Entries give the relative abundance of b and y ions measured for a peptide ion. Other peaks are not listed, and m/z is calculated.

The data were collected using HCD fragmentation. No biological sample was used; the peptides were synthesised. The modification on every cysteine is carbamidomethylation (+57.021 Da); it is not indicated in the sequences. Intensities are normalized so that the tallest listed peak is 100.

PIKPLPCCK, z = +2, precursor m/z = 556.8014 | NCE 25
774.364 100.00 y(6)+
451.733 48.00 y(7)++
211.144 29.00 b(2)+
564.227 24.00 y(4)+
902.459 24.00 y(7)+
339.239 22.00 b(3)+
147.113 6.00 y(1)+
549.376 6.00 b(5)+
508.275 5.00 y(8)++
307.143 3.00 y(2)+
677.311 3.00 y(5)+
387.685 2.00 y(6)++
483.749 2.00 b(8)++
1015.543 2.00 y(8)+
966.490 1.00 b(8)+

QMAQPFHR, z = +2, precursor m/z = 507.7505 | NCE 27
556.299 100.00 y(4)+
755.395 40.99 y(6)+
331.143 18.99 b(3)+
684.358 13.00 y(5)+
175.119 12.00 y(1)+
260.106 9.00 b(2)+
312.178 7.00 y(2)+
278.653 5.00 y(4)++
886.435 5.00 y(7)+
378.201 3.00 y(6)++
443.721 3.00 y(7)++
840.382 2.00 b(7)+
459.202 1.00 b(4)+

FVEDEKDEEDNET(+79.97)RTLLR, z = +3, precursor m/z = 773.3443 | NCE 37
175.119 100.00 y(1)+
247.144 77.00 b(2)+
728.327 29.00 y(11)++
502.335 26.00 y(4)+
401.287 20.00 y(3)+
329.722 18.01 y(5)++
971.923 14.00 y(15)++
1455.648 13.00 y(11)+
491.214 10.00 b(4)+
785.841 9.00 y(12)++

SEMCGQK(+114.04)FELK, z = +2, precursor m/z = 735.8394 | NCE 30
217.082 100.00 b(2)+
963.526 93.99 y(7)+
1123.556 62.99 y(8)+
627.802 43.99 y(9)++
562.282 35.01 y(8)++
536.308 34.01 y(4)+
260.197 33.01 y(2)+
1254.597 33.01 y(9)+
778.446 32.01 y(5)+
147.113 28.00 y(1)+
348.122 17.00 b(3)+
906.504 14.00 y(6)+
389.239 13.00 y(3)+
508.153 6.00 b(4)+
1211.482 5.00 b(9)+
693.233 4.00 b(6)+
935.371 4.00 b(7)+
1082.439 3.00 b(8)+
482.267 2.00 y(7)++
565.174 2.00 b(5)+
692.323 2.00 y(10)++
1324.566 2.00 b(10)+

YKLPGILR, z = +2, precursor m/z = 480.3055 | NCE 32
555.361 100.00 y(5)+
668.445 49.00 y(6)+
405.250 22.00 b(3)+
292.166 21.00 b(2)+
175.119 10.00 y(1)+
278.184 6.00 y(5)++
458.309 5.00 y(4)+
796.540 3.00 y(7)+
398.774 2.00 y(7)++
288.203 1.00 y(2)+